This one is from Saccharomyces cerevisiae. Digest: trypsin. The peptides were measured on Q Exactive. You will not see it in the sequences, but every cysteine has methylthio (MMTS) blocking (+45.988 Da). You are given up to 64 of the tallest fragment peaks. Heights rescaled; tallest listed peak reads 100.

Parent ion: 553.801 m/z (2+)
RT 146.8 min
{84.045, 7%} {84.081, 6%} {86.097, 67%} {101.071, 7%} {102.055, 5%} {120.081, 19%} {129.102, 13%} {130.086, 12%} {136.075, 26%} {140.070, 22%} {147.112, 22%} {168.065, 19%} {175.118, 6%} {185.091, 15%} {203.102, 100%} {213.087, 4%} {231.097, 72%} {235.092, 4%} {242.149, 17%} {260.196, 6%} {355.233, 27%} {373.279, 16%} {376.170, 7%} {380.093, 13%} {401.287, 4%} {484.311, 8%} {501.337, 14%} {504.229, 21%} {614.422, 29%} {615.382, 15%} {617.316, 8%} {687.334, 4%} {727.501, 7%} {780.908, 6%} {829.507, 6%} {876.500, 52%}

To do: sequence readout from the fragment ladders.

Neutral mass 1105.587 Da (precursor m/z 553.801, 2+).

Reading the y ions from the C-terminus, with water plus a proton (19.018) as the start:
y1 147.112: +128.094 = K
y2 260.196: +113.084 = L/I
y3 373.279: +113.083 = L/I
y4 501.337: +128.058 = Q
y5 614.422: +113.085 = L/I
y6 727.501: +113.079 = L/I
y7 876.500: +148.999 = C(+45.99)
From the final y ion to the whole peptide (MH+): 230.09 = possibly E + T, or M + V (order not shown)

b ions in order from the N-terminus, measured from a proton (1.007):
b2 231.097: +230.090 = possibly E + T, or M + V (order not shown)
b3 380.093: +148.996 = C(+45.99)

Result: [230.090]CLLQLLK, incomplete where a mass is shown. Any L could be I.

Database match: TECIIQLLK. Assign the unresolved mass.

230.090: TE, 230.090 by calculation
Its calculated mass is 1105.588 Da, and the precursor gives 1105.587.

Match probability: 99%
Peaks accounted for:
mz,ion
84.045,E-H2O immonium
84.081,K-NH3 immonium
86.097,L/I immonium
101.071,Q immonium
102.055,E immonium
129.102,y1-H2O
130.086,y1-NH3
147.112,y1
203.102,a2
213.087,b2-H2O
231.097,b2
242.149,int(IQ)
260.196,y2
355.233,int(IIQ)
373.279,y3
376.170,int(CII)
380.093,b3
484.311,y4-NH3
501.337,y4
504.229,int(CIIQ)
614.422,y5
727.501,y6
876.500,y7